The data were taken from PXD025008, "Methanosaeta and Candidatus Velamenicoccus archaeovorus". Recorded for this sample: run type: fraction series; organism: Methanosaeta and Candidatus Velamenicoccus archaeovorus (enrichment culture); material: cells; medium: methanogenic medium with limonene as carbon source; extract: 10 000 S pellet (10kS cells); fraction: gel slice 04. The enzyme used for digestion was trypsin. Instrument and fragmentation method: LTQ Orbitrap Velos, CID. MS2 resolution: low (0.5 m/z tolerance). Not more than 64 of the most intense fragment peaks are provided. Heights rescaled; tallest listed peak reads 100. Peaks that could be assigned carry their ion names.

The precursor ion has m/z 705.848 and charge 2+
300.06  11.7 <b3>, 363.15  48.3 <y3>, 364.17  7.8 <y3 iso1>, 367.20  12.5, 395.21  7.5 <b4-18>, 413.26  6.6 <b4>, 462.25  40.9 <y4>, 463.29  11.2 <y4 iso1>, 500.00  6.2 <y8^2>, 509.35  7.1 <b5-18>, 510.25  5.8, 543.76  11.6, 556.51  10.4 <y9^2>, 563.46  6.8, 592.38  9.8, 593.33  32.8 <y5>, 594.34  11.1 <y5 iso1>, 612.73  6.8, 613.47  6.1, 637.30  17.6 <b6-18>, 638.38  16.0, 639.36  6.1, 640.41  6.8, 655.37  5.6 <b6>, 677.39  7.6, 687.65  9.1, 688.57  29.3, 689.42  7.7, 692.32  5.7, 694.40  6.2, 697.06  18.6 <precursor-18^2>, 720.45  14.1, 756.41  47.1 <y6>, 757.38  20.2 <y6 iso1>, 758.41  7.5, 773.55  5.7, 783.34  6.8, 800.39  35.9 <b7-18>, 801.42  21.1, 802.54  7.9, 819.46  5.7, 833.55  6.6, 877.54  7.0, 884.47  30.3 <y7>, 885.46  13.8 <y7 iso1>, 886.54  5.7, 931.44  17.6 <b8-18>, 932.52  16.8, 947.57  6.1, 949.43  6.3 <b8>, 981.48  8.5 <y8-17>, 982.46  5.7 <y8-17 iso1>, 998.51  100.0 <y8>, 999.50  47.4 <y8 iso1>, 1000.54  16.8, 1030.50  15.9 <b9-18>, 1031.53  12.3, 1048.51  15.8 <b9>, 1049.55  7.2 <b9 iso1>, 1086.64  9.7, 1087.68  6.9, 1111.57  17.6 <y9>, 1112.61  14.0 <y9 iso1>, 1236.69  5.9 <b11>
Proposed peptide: EGLINQYMVGMR 0.99
Theoretical neutral mass: 1409.6795 Da; Matched intensity: 68%; Cleavages seen: 8 of 11; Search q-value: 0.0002